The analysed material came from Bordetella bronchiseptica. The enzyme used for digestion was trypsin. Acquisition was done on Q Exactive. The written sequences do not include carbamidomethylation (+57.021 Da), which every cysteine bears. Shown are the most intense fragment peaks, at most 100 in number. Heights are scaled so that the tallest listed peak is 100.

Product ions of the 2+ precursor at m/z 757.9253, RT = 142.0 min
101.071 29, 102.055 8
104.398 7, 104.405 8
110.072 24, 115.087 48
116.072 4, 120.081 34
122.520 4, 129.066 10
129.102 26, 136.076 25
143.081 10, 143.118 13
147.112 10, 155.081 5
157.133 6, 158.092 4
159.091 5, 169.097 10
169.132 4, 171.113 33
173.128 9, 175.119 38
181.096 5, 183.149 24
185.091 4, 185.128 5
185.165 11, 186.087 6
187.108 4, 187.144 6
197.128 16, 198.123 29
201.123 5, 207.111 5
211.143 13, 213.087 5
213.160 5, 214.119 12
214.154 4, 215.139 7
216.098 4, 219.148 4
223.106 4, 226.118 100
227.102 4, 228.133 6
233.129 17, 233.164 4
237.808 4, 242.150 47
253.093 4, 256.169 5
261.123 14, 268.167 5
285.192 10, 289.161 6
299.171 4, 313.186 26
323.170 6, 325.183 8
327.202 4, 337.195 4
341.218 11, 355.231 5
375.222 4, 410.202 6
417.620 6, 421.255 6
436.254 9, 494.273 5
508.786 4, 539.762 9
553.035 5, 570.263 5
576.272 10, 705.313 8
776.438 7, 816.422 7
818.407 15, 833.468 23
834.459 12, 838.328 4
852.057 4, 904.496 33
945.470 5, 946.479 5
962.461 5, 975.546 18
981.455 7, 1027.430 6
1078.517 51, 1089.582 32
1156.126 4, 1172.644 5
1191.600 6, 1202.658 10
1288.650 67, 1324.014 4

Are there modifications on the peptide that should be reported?
No, nothing to report.

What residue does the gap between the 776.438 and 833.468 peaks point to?
The difference is 57.030, which corresponds to glycine (G), residue mass 57.021.

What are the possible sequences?
VAAAINAAGGQAVFVR
Match probability: 0.99

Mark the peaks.
immonium Q = 101.07, immonium F = 120.08, a2 = 143.12, y1-NH3 = 158.09, b2 = 171.11, y1 = 175.12, AGG internal = 186.09, AAA internal = 214.12, a3 = 214.15, b3 = 242.15, a4 = 285.19, AIN internal = 299.17, b4 = 313.19, AAAI internal = 327.20, y3 = 421.26, y7 = 776.44, y8-NH3 = 816.42, y8 = 833.47, y9 = 904.50, y10 = 975.55, y11 = 1089.58, y12 = 1202.66

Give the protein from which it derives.
KR domain protein (L490_4798, A0ABR4RGQ9), residues 45 to 60.